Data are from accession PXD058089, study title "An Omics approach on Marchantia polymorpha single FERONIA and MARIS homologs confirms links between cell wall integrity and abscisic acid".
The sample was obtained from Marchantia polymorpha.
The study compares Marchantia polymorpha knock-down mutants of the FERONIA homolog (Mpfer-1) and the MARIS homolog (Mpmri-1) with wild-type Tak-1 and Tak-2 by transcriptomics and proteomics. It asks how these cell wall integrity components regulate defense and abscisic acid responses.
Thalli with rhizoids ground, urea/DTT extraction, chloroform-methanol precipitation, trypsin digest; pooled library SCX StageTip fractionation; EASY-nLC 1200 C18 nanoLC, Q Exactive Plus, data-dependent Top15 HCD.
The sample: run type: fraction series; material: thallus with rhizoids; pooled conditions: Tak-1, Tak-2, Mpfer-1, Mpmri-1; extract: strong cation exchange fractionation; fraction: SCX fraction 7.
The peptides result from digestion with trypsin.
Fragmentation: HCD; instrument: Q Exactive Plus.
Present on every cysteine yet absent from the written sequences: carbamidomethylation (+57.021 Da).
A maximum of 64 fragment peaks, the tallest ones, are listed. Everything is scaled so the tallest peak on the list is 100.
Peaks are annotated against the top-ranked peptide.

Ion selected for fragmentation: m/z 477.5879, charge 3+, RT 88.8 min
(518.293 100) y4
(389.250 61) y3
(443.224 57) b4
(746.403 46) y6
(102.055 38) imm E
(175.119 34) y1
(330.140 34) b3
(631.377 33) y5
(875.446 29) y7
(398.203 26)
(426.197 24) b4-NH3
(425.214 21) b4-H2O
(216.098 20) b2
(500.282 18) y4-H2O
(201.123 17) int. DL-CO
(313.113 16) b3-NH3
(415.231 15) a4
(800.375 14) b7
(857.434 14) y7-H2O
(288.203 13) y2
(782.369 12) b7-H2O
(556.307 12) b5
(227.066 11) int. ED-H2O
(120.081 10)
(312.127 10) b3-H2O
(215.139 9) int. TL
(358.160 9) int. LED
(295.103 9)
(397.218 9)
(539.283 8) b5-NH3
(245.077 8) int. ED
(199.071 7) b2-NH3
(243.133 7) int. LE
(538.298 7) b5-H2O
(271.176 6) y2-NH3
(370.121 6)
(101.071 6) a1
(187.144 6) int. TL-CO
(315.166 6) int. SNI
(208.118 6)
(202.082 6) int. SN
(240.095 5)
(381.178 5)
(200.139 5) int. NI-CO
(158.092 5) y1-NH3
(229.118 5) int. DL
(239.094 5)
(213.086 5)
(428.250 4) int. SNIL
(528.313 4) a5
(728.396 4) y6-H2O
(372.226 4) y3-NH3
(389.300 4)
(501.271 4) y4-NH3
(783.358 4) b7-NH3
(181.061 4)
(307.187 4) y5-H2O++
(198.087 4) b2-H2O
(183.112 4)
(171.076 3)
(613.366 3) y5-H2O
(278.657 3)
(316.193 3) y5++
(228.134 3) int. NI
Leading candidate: QSNILEDLETLR
Estimated confidence: confident
Formula: C60H103N17O23
Calculated monoisotopic mass: 1429.7413 Da
Precursor error: +0.4 ppm
Cleavages seen: 10 of 11
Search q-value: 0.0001
Observed mass: 1429.742 Da